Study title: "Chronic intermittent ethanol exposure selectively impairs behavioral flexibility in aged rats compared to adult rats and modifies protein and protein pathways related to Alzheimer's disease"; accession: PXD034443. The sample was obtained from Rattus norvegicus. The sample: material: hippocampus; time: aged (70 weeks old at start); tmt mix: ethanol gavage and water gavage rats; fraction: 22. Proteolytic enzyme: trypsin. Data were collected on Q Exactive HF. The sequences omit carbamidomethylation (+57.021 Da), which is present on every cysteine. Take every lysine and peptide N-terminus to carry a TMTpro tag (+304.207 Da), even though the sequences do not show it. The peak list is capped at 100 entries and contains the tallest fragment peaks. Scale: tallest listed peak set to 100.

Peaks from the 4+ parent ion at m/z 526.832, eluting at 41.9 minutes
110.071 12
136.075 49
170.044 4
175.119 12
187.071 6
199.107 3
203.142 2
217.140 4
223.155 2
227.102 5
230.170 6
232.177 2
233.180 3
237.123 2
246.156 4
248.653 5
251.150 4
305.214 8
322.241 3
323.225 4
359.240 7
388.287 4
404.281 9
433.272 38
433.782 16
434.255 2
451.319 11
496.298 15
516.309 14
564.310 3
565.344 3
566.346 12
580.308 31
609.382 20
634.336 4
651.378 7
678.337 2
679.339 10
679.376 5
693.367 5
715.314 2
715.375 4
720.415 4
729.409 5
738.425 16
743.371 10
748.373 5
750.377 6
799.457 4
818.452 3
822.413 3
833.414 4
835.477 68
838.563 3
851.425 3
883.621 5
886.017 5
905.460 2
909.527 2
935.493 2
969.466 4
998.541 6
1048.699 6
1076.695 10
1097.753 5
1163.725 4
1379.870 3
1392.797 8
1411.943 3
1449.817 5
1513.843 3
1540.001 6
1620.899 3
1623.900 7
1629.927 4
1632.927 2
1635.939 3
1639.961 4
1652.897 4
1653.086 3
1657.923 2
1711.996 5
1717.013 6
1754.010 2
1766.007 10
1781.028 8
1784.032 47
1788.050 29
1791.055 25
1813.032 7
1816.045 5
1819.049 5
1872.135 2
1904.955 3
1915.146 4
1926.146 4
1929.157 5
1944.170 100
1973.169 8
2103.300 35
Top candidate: KKLEQLYNR
Estimated confidence: 90%
Could also be: none found
Mods: only the fixed ones
Calculated mass: 2103.2986 Da
Share of listed intensity explained: 10%
Measured neutral mass: 2103.299 Da
Fragment matches:
- Y immonium, 136.075
- y1, 175.119
- cleaved tag, 305.214
- b5, 1540.001
- y5, 693.367
- b6, 1653.086
- y6, 822.413
- b4, 1411.943
- y7, 935.493
Probable co-eluting peptide: VCDATYDK, charge 3, m/z 527.28; its peaks: y1 451.319, b2 564.310, y2 566.346, b3 679.339, y3 729.409, b4 750.377, b5 851.425